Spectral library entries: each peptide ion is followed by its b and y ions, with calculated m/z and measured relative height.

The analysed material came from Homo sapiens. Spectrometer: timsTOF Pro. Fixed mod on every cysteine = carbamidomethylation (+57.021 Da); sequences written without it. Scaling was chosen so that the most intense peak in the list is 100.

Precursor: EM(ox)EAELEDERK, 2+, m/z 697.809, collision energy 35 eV
277.085,69.7 = b2
432.257,49.0 = y3
547.283,58.1 = y4
719.292,61.9 = b6
789.410,100.0 = y6
918.453,36.1 = y7
989.490,59.4 = y8
1118.532,21.3 = y9

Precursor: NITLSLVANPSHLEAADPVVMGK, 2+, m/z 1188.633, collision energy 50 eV
335.175,60.0 = y3
434.243,53.3 = y4
529.298,74.2 = b5
630.364,29.2 = y6
741.451,66.7 = b7
745.391,100.0 = y7
812.488,46.7 = b8
816.428,57.5 = y8
887.466,90.8 = y9
926.531,77.5 = b9
1247.674,17.5 = b12
1564.779,56.7 = y15
1635.816,52.5 = y16

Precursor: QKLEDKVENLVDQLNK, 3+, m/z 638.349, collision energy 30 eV
261.156,41.9 = y2
370.245,57.7 = b3
374.240,45.0 = y3
502.298,42.8 = y4
542.785,34.5 = b9^2
586.320,31.4 = y10^2
599.327,32.3 = b10^2
614.314,28.4 = b5
617.325,21.0 = y5
707.880,39.3 = y12^2
716.394,100.0 = y6
742.409,20.5 = b6
772.402,48.9 = y13^2
828.944,44.5 = y14^2
829.478,37.1 = y7
841.478,22.3 = b7
943.521,28.4 = y8
970.520,26.6 = b8
1072.563,20.5 = y9
1171.632,41.0 = y10
1414.754,10.5 = y12

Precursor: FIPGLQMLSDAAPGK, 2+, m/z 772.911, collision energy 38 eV
261.160,88.6 = b2
301.187,100.0 = y3
372.224,94.3 = y4
415.234,69.5 = b4
443.261,64.7 = y5
645.320,58.1 = y7
758.404,85.7 = y8
889.445,89.5 = y9
900.501,52.4 = b8
1017.503,43.8 = y10
1130.587,72.4 = y11
1187.609,37.1 = y12
1284.662,63.8 = y13

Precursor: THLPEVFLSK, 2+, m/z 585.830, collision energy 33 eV
234.145,10.4 = y2
239.114,32.6 = b2
347.229,16.2 = y3
352.198,55.2 = b3
449.251,17.5 = b4
494.297,42.2 = y4
578.293,33.2 = b5
593.366,12.5 = y5
677.362,14.8 = b6
722.408,9.4 = y6
819.461,100.0 = y7
824.430,22.4 = b7
932.545,73.7 = y8
937.514,19.5 = b8
1024.546,6.3 = b9

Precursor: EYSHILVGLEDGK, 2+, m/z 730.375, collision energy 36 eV
448.204,46.2 = y4
517.204,34.4 = b4
618.309,82.8 = y6
630.288,96.8 = b5
830.462,58.1 = y8
842.441,100.0 = b7
899.462,43.0 = b8
1256.616,73.1 = b11

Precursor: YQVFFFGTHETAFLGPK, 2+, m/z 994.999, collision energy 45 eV
244.166,66.9 = y2
292.129,70.8 = b2
301.187,51.6 = y3
391.198,25.4 = b3
538.266,49.2 = b4
632.377,71.5 = y6
685.334,100.0 = b5
733.424,80.0 = y7
862.467,43.1 = y8
990.472,7.7 = b8
999.526,49.2 = y9
1157.595,55.4 = y11
1256.573,30.0 = b10
1304.663,43.1 = y12
1451.732,90.0 = y13

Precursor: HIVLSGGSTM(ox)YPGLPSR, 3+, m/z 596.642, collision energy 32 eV
304.182,100.0 = b6^2
350.219,59.1 = b3
359.204,78.2 = y3
463.303,40.8 = b4
472.288,47.9 = y4
500.250,69.7 = b10^2
529.309,71.1 = y5
607.356,64.8 = b6
626.362,38.0 = y6
664.378,43.0 = b7
751.410,61.3 = b8
789.425,53.5 = y7
852.457,76.1 = b9
936.461,65.5 = y8
999.493,83.8 = b10
1162.556,31.7 = b11

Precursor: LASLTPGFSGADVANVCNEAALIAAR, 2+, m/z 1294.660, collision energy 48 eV
430.277,74.3 = y4
486.292,99.0 = b5
685.436,91.4 = y7
787.435,60.0 = b8
814.478,100.0 = y8
874.467,8.6 = b9
1088.552,56.2 = y10